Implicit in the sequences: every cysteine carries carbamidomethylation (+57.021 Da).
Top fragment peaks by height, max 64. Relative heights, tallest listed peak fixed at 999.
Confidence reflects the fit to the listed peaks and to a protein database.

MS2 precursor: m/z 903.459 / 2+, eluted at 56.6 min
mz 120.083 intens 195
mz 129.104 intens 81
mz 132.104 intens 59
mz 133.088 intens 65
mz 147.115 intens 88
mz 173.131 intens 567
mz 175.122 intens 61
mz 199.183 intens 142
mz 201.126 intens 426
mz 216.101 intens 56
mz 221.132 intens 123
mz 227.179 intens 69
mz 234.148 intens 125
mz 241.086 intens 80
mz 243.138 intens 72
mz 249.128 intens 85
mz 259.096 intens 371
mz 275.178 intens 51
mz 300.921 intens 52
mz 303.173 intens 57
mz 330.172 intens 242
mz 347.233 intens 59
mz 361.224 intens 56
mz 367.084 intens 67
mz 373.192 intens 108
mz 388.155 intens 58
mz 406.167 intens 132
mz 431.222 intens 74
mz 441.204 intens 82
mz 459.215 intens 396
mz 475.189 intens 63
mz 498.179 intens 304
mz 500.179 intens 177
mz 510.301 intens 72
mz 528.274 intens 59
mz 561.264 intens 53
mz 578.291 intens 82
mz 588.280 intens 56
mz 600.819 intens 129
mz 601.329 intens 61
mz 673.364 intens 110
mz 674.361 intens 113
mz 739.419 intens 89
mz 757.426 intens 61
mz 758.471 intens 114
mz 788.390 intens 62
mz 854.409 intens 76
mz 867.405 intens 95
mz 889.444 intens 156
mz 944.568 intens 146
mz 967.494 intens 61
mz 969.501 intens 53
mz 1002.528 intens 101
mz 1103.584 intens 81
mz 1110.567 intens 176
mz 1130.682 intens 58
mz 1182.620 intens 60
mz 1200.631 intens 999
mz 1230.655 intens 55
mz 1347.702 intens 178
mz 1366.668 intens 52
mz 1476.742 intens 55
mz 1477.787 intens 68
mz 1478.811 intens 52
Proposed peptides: {"SIEEFPTLTDYYISK": "confident"}
Theoretical neutral mass: 1804.8771 Da; Matched intensity: 64%; Backbone bonds with an ion: 13 of 14; Specificity: one end was not made by the enzyme
Fragment matches:
120.083,immonium F
129.104,y1-H2O
147.115,y1
173.131,a2
201.126,b2
234.148,y2
241.086,internal EE-H2O
243.138,internal IE
259.096,internal EE
330.172,b3
347.233,y3
388.155,internal EEF-H2O
406.167,internal EEF
431.222,a4
441.204,b4-H2O
459.215,b4
510.301,y4
528.274,internal PTLTD
588.280,b5-H2O
600.819,y10^2
673.364,y5
674.361,y11^2
788.390,y6
889.444,y7
1002.528,y8
1103.584,y9
1182.620,y10-H2O
1200.631,y10
1347.702,y11
1476.742,y12

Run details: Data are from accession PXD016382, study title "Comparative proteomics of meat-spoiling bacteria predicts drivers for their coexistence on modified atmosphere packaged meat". The peptides result from digestion with trypsin. Acquisition: HCD on Q Exactive HF-X.